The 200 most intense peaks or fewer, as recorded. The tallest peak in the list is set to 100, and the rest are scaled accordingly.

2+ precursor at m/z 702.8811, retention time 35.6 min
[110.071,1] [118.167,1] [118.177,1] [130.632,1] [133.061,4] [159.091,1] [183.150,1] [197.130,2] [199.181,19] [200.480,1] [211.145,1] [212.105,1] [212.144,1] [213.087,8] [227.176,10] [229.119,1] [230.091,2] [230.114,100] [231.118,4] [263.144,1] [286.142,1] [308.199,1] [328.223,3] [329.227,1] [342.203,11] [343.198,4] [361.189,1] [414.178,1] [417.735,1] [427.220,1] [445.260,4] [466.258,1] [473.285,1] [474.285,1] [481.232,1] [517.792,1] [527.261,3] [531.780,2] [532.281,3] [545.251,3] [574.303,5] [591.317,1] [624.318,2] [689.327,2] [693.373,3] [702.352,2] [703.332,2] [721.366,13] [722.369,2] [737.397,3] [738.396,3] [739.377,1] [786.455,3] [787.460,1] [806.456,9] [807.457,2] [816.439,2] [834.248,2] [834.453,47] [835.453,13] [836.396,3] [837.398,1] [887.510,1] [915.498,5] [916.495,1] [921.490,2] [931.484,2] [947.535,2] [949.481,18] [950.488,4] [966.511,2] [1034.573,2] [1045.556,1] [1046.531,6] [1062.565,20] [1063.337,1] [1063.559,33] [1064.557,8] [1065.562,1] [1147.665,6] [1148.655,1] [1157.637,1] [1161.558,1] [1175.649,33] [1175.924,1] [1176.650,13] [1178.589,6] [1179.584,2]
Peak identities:
mz,ion
133.06,y1 +N
230.11,y2 +P
343.20,y3 +L
966.51,y8
1063.56,y9 +P
532.28,y9^2
1178.59,y10 +D
227.18,b2 +LL
342.20,b3 +D
786.46,b7
915.50,b8 +E
1062.57,b9 +F
531.78,b9^2
1175.65,b10 +L
212.11,y2-H2O
213.09,y2-NH3
949.48,y8-NH3
1045.56,y9-H2O
1046.53,y9-NH3
1161.56,y10-NH3
1157.64,b10-H2O
199.18,a2
1034.57,a9
183.15,int. PL-CO
211.15,int. PL
229.12,int. LD
308.20,int. PPL
414.18,int. HEF
445.26,int. PPLH
527.26,int. LHEF
574.30,int. PPLHE
624.32,int. PLHEF
721.37,int. PPLHEF
737.40,int. PLHEFL
110.07,H immonium
231.12,y2 13C
722.37,int. PPLHEF 13C
738.40,int. PLHEFL 13C
787.46,b7 13C
916.50,b8 13C
950.49,y8-NH3 13C
1064.56,y9 13C
1065.56,y9 13C2
1176.65,b10 13C
1179.58,y10 13C
ID: LLDPPLHEFLPN [0.99]
Modified residues: none
Formula: C67H101N15O18
Theoretical neutral mass: 1403.7449 Da
Matched intensity: 73%
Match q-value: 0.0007
Peptide ends: one end was not made by the enzyme

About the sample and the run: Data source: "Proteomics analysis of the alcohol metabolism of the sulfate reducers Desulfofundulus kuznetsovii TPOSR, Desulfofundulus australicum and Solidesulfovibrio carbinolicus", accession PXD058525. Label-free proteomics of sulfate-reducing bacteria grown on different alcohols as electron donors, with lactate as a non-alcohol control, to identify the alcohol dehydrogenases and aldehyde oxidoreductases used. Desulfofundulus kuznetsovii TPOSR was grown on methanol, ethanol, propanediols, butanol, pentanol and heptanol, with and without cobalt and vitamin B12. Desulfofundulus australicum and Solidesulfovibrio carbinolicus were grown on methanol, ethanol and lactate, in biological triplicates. Recorded for this sample: organism: Desulfofundulus kuznetsovii; strain: TPOSR; material: cells; genotype: wild type; treatment: electron donor: butanol; dose: 5 mM; medium: sulfate basal medium with cobalt and vitamin B12; time: mid-exponential phase; setting: 55 °C. Enzymatic digestion was performed using trypsin. Instrument: Orbitrap Exploris 480, HCD.